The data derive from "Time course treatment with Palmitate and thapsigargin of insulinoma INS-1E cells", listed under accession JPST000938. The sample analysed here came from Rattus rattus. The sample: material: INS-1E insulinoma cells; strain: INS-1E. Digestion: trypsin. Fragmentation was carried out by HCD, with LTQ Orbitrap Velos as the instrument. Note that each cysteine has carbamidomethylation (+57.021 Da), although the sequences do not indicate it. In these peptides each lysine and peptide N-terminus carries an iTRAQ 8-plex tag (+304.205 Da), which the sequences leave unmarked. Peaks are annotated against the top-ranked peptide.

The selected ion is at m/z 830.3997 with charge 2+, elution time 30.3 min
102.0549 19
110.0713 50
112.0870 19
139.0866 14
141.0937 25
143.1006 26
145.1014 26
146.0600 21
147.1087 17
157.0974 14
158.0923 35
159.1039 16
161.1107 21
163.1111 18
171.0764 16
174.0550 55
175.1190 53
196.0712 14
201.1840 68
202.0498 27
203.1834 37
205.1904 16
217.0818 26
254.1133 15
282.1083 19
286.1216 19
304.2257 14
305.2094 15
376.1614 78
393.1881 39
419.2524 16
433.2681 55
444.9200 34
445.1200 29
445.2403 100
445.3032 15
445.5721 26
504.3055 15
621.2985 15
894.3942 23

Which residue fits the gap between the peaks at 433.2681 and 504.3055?
gap=71.0374; residue=alanine (A); residue mass=71.0371

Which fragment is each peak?
175.1190: y1
393.1881: y2
621.2985: y4
433.2681: b1
504.3055: b2
158.0923: y1-NH3
376.1614: y2-NH3
102.0549: imm(E)
112.0870: imm(R-NH3)
305.2094: intact tag

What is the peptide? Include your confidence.
QAATM(ox)SEVEW(diox)R (confidence 90%)

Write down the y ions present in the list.
y1, y2 and y4.

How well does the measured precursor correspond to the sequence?
The error is -1.7 ppm, given a calculated m/z of 830.4011.

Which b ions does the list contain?
b1 and b2.

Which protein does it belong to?
Signal recognition particle subunit SRP68 (Srp68, A0A8I6G2B2, Rattus norvegicus), residues 356 to 366.